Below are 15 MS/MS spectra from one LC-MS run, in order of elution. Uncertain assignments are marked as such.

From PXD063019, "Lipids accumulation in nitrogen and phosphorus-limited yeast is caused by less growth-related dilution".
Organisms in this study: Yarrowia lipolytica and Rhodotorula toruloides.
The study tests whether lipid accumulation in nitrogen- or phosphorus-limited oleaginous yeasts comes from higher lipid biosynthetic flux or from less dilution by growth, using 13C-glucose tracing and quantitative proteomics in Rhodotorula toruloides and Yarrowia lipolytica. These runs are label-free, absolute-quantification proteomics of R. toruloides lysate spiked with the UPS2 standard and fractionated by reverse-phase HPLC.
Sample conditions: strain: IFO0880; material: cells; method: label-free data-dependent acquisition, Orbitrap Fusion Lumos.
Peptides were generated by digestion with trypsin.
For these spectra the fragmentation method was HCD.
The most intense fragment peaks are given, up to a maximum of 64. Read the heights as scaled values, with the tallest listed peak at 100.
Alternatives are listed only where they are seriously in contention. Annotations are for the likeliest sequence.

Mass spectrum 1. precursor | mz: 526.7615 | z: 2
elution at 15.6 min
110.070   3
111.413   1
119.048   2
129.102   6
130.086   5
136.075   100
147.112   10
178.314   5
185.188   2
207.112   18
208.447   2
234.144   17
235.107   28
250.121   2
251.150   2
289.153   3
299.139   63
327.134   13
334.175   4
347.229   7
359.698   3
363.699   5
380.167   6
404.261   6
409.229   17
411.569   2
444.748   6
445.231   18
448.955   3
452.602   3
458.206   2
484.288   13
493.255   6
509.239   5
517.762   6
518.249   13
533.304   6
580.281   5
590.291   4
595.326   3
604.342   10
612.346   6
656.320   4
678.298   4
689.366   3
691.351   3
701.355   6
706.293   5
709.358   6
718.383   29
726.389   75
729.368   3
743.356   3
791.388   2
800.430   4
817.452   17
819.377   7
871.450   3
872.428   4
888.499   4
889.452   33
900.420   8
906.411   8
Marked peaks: 147.112 y1 +K; 234.144 y2 +S; 347.229 y3 +L; 484.288 y4 +H; 612.346 y5 +Q; 726.389 y6 +N; 363.699 y6++; 889.452 y7 +Y; 445.231 y7++; 327.134 b2 +YY; 706.293 b5 +NQH; 819.377 b6 +L; 906.411 b7 +S; 129.102 y1-H2O; 130.086 y1-NH3; 709.358 y6-NH3; 872.428 y7-NH3; 299.139 a2; 678.298 a5; 791.388 a6; 518.249 precursor-NH3++; 251.150 internal-HL; 380.167 internal-NQH; 493.255 internal-NQHL; 110.070 immonium H; 136.075 immonium Y
Proposed peptide: YYNQHLSK
Certainty: 99%

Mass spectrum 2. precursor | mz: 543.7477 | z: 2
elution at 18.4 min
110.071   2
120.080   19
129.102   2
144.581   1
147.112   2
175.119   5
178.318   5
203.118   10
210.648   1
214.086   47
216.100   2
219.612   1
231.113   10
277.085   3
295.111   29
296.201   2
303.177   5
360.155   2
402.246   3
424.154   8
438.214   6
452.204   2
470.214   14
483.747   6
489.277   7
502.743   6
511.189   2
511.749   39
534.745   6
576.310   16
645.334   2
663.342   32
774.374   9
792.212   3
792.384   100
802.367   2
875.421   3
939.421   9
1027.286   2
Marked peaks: 175.119 y1 +R; 303.177 y2 +Q; 402.246 y3 +V; 489.277 y4 +S; 576.310 y5 +S; 663.342 y6 +S; 792.384 y7 +E; 939.421 y8 +M[+15.9949]; 470.214 y8++; 295.111 b2 +FM[+15.9949]; 424.154 b3 +E; 511.189 b4 +S; 645.334 y6-H2O; 774.374 y7-H2O; 875.421 y8-CH4SO; 438.214 y8-CH4SO++; 231.113 b2-CH4SO; 360.155 b3-CH4SO; 511.749 precursor-CH4SO++; 534.745 precursor-H2O++; 277.085 internal-M[+15.9949]E; 120.080 immonium F
Proposed peptide: FM[+15.9949]ESSSVQR
Certainty: 99%

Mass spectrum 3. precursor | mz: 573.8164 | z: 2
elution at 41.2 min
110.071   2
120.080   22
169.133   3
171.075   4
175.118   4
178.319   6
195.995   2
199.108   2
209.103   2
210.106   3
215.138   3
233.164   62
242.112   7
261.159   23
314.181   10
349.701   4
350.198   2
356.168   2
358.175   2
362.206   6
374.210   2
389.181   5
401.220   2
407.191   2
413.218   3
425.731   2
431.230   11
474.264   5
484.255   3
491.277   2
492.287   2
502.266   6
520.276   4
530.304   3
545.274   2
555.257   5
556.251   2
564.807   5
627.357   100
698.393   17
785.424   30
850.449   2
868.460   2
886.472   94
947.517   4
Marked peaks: 175.118 y1 +R; 374.210 y4 +GAA; 431.230 y5 +G; 530.304 y6 +V; 627.357 y7 +P; 314.181 y7++; 698.393 y8 +A; 349.701 y8++; 785.424 y9 +S; 886.472 y10 +T; 261.159 b2 +FI; 362.206 b3 +T; 520.276 b5 +SA; 868.460 y10-H2O; 491.277 y11-H2O++; 502.266 b5-H2O; 233.164 a2; 564.807 precursor-H2O++; 215.138 internal-IT; 120.080 immonium F
Proposed peptide: FITSAPVGGAAR
Certainty: 99%

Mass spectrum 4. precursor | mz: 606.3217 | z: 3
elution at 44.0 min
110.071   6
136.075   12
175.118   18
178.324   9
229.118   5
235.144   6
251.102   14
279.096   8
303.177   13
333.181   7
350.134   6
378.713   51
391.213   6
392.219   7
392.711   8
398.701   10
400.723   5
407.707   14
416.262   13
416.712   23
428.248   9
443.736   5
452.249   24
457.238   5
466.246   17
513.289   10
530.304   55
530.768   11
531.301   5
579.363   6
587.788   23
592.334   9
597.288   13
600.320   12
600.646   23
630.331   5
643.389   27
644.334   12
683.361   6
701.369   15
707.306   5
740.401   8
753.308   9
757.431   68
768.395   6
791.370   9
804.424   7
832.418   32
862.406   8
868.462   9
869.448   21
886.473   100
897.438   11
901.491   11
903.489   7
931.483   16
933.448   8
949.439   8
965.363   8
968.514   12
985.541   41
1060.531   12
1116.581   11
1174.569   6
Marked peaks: 175.118 y1 +R; 303.177 y2 +Q; 416.262 y3 +L; 530.304 y4 +N; 643.389 y5 +L; 757.431 y6 +N; 886.473 y7 +E; 443.736 y7++; 985.541 y8 +V; 1116.581 y9 +M; 701.369 b6; 832.418 b7 +M; 416.712 b7++; 931.483 b8 +V; 466.246 b8++; 1060.531 b9 +E; 530.768 b9++; 1174.569 b10 +N; 587.788 b10++; 644.334 b11++ +L; 740.401 y6-NH3; 868.462 y7-H2O; 869.448 y7-NH3; 968.514 y8-NH3; 683.361 b6-H2O; 407.707 b7-H2O++; 457.238 b8-H2O++; 804.424 a7; 903.489 a8; 600.646 precursor-NH3+++; 229.118 internal-VE
Proposed peptide: RKPMSTMVENLNLQR
Certainty: 99%

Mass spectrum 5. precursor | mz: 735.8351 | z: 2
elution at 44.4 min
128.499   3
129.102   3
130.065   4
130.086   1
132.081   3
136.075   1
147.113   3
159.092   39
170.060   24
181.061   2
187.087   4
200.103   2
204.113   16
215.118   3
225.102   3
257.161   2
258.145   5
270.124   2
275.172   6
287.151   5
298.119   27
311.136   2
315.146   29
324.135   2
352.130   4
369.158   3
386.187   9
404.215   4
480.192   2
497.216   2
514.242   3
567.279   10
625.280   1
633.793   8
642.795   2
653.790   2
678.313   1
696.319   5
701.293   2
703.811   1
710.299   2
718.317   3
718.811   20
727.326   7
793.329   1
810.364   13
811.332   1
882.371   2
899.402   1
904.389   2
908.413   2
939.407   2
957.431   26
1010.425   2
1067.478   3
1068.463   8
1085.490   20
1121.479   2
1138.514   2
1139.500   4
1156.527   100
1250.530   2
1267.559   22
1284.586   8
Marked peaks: 147.113 y1 +K; 275.172 y2 +Q; 404.215 y3 +E; 567.279 y4 +Y; 696.319 y5 +E; 810.364 y6 +N; 957.431 y7 +F; 1085.490 y8 +Q; 1156.527 y9 +A; 1284.586 y10 +Q; 642.795 y10++; 315.146 b2 +WQ; 514.242 b4 +AQ; 904.389 b7 +FNE; 129.102 y1-H2O; 130.086 y1-NH3; 257.161 y2-H2O; 258.145 y2-NH3; 678.313 y5-H2O; 793.329 y6-NH3; 1068.463 y8-NH3; 1138.514 y9-H2O; 1139.500 y9-NH3; 1267.559 y10-NH3; 633.793 y10-H2O++; 298.119 b2-NH3; 369.158 b3-NH3; 497.216 b4-NH3; 287.151 a2; 727.326 precursor-NH3++; 200.103 internal-QA; 136.075 immonium Y; 159.092 immonium W
Proposed peptide: WQAQFNEYEQK
Certainty: 99%

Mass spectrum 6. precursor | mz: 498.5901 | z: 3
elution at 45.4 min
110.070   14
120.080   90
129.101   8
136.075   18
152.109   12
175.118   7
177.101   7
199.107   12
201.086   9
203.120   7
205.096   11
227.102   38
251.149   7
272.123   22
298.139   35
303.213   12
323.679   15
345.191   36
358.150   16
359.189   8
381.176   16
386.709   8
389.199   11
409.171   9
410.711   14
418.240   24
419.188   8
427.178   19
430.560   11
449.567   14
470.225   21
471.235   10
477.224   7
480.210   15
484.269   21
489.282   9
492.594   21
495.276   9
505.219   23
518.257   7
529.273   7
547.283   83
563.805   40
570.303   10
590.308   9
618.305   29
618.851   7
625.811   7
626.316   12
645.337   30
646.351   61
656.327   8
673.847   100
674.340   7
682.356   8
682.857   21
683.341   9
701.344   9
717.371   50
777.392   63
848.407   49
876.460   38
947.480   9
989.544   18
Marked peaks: 303.213 y2 +RK; 152.109 y2++; 418.240 y3 +D; 547.283 y4 +E; 646.351 y5 +V; 323.679 y5++; 777.392 y6 +M; 389.199 y6++; 876.460 y7 +V; 989.544 y8 +I; 495.276 y8++; 563.805 y9++ +H; 645.337 y10++ +Y; 430.560 y10+++; 673.847 y11++ +G; 449.567 y11+++; 205.096 b2 +FG; 505.219 b4 +YH; 618.305 b5 +I; 717.371 b6 +V; 359.189 b6++; 848.407 b7 +M; 947.480 b8 +V; 129.101 y1-H2O; 529.273 y4-H2O; 177.101 a2; 477.224 a4; 590.308 a5; 251.149 internal-HI; 358.150 internal-GYH; 471.235 internal-GYHI; 110.070 immonium H; 120.080 immonium F; 136.075 immonium Y
Proposed peptide: FGYHIVMVEDRK
Certainty: 99%

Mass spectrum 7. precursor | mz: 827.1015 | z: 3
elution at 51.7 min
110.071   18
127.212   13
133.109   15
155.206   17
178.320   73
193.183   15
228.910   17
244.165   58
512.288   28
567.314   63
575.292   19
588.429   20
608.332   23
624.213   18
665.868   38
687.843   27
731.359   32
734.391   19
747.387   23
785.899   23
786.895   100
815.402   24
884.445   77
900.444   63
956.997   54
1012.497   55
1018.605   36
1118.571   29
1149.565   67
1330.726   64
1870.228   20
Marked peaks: 244.165 y2 +PK; 567.314 y5 +PPE; 1018.605 y10; 1330.726 y14; 665.868 y14++; 734.391 y15++ +H; 884.445 b7; 1012.497 b8 +Q; 1149.565 b9 +H; 575.292 b9++; 687.843 b12++ +PGA; 731.359 b13++ +S; 815.402 b15++ +PA; 900.444 b17++ +VA; 956.997 b18++ +L; 1118.571 b21++ +PPE; 608.332 y13-H2O++; 110.071 immonium H
Proposed peptide: REQELIDQHPGASPAVALPPEPK
Certainty: 90%

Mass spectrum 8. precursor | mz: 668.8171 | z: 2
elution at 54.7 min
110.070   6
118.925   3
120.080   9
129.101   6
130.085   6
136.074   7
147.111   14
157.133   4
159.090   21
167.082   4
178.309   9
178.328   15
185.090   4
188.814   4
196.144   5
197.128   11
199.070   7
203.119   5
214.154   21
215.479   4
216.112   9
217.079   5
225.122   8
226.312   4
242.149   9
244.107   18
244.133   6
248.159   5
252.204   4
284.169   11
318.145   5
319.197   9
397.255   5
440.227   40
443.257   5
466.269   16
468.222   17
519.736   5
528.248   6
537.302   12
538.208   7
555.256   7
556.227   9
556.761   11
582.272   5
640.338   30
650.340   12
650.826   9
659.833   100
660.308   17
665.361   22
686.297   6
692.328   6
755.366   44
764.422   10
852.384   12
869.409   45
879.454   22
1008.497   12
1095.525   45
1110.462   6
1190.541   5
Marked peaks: 147.111 y1 +K; 284.169 y2 +H; 397.255 y3 +L; 640.338 y6 +GGE; 755.366 y7 +D; 869.409 y8 +N; 528.248 y9++ +W; 556.761 y10++ +G; 225.122 b2 +[-17.0265]-QL; 468.222 b4 +GW; 582.272 b5 +N; 129.101 y1-H2O; 130.085 y1-NH3; 852.384 y8-NH3; 519.736 y9-NH3++; 197.128 a2; 440.227 a4; 660.308 precursor-NH3++; 110.070 immonium H; 159.090 immonium W
Proposed peptide: [-17.0265]-QLGWNDGGELHK
Certainty: 99%
Further peaks fit a co-eluting peptide: QLSEDVQAFATK (2+), giving 242.149 b2; 248.159 y2; 319.197 y3; 537.302 y5; 665.361 y6; 879.454 y8; 1008.497 y9; 1095.525 y10

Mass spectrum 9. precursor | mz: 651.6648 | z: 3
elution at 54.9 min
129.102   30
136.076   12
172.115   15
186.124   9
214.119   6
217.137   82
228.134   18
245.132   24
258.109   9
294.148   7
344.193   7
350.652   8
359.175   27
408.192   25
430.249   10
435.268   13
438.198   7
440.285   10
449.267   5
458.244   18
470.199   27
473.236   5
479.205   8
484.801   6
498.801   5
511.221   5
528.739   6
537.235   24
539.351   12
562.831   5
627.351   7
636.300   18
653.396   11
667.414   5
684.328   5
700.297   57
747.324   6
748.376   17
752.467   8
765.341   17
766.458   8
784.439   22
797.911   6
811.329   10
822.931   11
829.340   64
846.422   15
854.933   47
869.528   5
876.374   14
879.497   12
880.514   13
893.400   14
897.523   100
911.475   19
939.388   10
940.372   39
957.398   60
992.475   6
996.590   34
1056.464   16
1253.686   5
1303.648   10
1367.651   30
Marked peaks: 294.148 y2 +M[+15.9949]K; 408.192 y3 +N; 537.235 y4 +E; 700.297 y5 +Y; 350.652 y5++; 829.340 y6 +E; 957.398 y7 +Q; 479.205 y7++; 1056.464 y8 +V; 528.739 y8++; 1367.651 y11 +PTI; 684.328 y11++; 748.376 y12++ +K; 797.911 y13++ +V; 854.933 y14++ +N; 911.475 y15++ +L; 245.132 b2 +ML; 359.175 b3 +N; 458.244 b4 +V; 784.439 b7 +KPT; 897.523 b8 +I; 449.267 b8++; 996.590 b9 +V; 498.801 b9++; 562.831 b10++ +Q; 1253.686 b11 +E; 627.351 b11++; 129.102 y1-H2O; 344.193 y3-CH4SO; 473.236 y4-CH4SO; 636.300 y5-CH4SO; 765.341 y6-CH4SO; 811.329 y6-H2O; 893.400 y7-CH4SO; 939.388 y7-H2O; 940.372 y7-NH3; 470.199 y7-H2O++; 992.475 y8-CH4SO; 1303.648 y11-CH4SO; 822.931 y14-CH4SO++; 846.422 y14-NH3++; 217.137 a2; 430.249 a4; 869.528 a8; 186.124 internal-NV-CO; 214.119 internal-NV; 228.134 internal-LN; 258.109 internal-QE; 440.285 internal-KPTI; 136.076 immonium Y
Proposed peptide: MLNVKPTIVQEYENM[+15.9949]K
Certainty: 99%

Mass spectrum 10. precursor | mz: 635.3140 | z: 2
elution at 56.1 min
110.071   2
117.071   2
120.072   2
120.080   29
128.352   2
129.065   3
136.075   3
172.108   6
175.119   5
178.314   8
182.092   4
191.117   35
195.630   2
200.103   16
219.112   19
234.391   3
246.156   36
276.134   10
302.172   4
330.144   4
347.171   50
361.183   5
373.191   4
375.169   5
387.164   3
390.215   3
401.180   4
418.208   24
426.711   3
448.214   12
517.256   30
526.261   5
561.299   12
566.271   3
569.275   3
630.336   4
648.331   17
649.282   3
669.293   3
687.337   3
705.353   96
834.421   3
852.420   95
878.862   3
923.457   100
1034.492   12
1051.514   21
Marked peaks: 175.119 y1 +R; 246.156 y2 +A; 361.183 y3 +D; 448.214 y4 +S; 561.299 y5 +L; 648.331 y6 +S; 705.353 y7 +G; 852.420 y8 +F; 426.711 y8++; 923.457 y9 +A; 1051.514 y10 +Q; 526.261 y10++; 219.112 b2 +AF; 347.171 b3 +Q; 418.208 b4 +A; 687.337 y7-H2O; 1034.492 y10-NH3; 517.256 y10-H2O++; 330.144 b3-NH3; 401.180 b4-NH3; 191.117 a2; 390.215 a4; 172.108 internal-QA-CO; 200.103 internal-QA; 276.134 internal-FQ; 120.080 immonium F
Proposed peptide: AFQAFGSLSDAR
Certainty: 99%

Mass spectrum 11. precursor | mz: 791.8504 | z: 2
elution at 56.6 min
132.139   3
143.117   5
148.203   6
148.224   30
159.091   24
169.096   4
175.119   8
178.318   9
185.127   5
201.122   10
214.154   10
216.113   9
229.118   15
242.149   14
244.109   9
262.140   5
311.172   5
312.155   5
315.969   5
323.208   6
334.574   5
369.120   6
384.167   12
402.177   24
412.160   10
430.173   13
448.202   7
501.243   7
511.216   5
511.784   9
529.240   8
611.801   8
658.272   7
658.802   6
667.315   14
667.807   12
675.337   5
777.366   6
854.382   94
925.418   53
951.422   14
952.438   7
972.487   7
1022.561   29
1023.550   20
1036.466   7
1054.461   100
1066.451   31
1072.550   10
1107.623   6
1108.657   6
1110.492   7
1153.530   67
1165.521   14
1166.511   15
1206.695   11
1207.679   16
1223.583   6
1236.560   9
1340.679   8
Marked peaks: 175.119 y1 +R; 854.382 y6; 925.418 y7 +A; 1054.461 y8 +E; 1153.530 y9 +V; 430.173 b4; 529.240 b5 +V; 412.160 b4-H2O; 402.177 a4; 501.243 a5; 169.096 internal-AP; 201.122 internal-VE-CO; 216.113 internal-GW-CO; 229.118 internal-VE; 244.109 internal-GW; 159.091 immonium W
Proposed peptide: ADGWVEAPC[+125.0477]QPER
Certainty: 90%

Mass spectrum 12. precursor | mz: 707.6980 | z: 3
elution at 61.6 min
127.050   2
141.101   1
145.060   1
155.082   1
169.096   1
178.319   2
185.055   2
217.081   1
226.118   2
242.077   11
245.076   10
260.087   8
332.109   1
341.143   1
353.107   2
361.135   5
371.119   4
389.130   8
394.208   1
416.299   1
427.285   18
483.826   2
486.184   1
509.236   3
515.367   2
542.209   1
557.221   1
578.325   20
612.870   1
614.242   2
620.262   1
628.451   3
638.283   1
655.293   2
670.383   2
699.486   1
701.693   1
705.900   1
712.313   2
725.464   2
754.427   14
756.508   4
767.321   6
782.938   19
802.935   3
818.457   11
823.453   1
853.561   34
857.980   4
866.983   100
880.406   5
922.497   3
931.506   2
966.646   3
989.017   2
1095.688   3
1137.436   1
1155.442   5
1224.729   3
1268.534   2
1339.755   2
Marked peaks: 416.299 y3 +LRK; 515.367 y4 +V; 628.451 y5 +L; 699.486 y6 +A; 756.508 y7 +G; 853.561 y8 +P; 427.285 y8++; 966.646 y9 +I; 483.826 y9++; 1095.688 y10 +E; 1224.729 y11 +E; 612.870 y11++; 1339.755 y12 +D; 670.383 y12++; 705.900 y13++ +A; 754.427 y14++ +P; 782.938 y15++ +G; 818.457 y16++ +A; 866.983 y17++ +P; 931.506 y18++ +E; 989.017 y19++ +D; 145.060 b2 +GS; 260.087 b3 +D; 389.130 b4 +E; 486.184 b5 +P; 557.221 b6 +A; 614.242 b7 +G; 1155.442 b12; 1268.534 b13 +I; 857.980 y17-H2O++; 922.497 y18-H2O++; 127.050 b2-H2O; 242.077 b3-H2O; 371.119 b4-H2O; 1137.436 b12-H2O; 361.135 a4; 701.693 precursor-H2O+++; 141.101 internal-PA-CO; 155.082 internal-GP; 169.096 internal-PA; 217.081 internal-DE-CO; 226.118 internal-PAG; 245.076 internal-DE; 332.109 internal-SDE; 341.143 internal-GPAD; 394.208 internal-PAGPA; 509.236 internal-PAGPAD; 542.209 internal-PADEE; 655.293 internal-PADEEI
Proposed peptide: GSDEPAGPADEEIPGALVLRK
Certainty: 99%

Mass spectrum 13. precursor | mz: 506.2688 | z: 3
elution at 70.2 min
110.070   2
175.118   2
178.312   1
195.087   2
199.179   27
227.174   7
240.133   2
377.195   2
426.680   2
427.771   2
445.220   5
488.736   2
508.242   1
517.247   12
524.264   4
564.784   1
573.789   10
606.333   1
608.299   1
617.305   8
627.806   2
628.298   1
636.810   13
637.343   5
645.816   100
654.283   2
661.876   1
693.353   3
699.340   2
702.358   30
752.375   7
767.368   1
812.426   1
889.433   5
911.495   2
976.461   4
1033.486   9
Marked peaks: 175.118 y1 +R; 377.195 y3 +AM; 524.264 y4 +F; 637.343 y5 +L; 752.375 y6 +D; 889.433 y7 +H; 445.220 y7++; 976.461 y8 +S; 488.736 y8++; 1033.486 y9 +G; 517.247 y9++; 573.789 y10++ +L; 617.305 y11++ +S; 645.816 y12++ +G; 702.358 y13++ +L; 227.174 b2 +LL; 508.242 y9-H2O++; 564.784 y10-H2O++; 608.299 y11-H2O++; 636.810 y12-H2O++; 693.353 y13-H2O++; 199.179 a2; 110.070 immonium H
Proposed peptide: LLGSLGSHDLFAMR
Certainty: 99%
Further peaks fit a co-eluting peptide: GHVNVVVIGHVDSGK (3+), giving 195.087 b2; 606.333 b6; 699.340 y7; 812.426 y8; 911.495 y9

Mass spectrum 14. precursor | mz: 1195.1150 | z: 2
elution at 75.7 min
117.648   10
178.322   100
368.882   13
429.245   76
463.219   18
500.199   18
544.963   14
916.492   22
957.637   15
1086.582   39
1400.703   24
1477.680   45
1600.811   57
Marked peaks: 429.245 y4; 1086.582 y11; 1400.703 y14 +DQA; 1600.811 y16 +SI; 463.219 b4
Proposed peptide: LYDAINVSIDQAGLTGESLPQGK
Certainty: 60%

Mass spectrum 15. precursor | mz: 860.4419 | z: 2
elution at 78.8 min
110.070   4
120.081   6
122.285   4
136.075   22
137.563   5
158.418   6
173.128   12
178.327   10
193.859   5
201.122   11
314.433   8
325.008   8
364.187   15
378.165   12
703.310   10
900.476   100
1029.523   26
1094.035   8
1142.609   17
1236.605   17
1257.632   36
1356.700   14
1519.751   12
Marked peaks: 900.476 y8; 1029.523 y9 +E; 1142.609 y10 +L; 1257.632 y11 +D; 1356.700 y12 +V; 1519.751 y13 +Y; 201.122 b2 +SI; 364.187 b3 +Y; 173.128 a2; 378.165 internal-YVD; 136.075 immonium Y
Proposed peptide: SIYVDLEPSVVDEVR
Certainty: 90%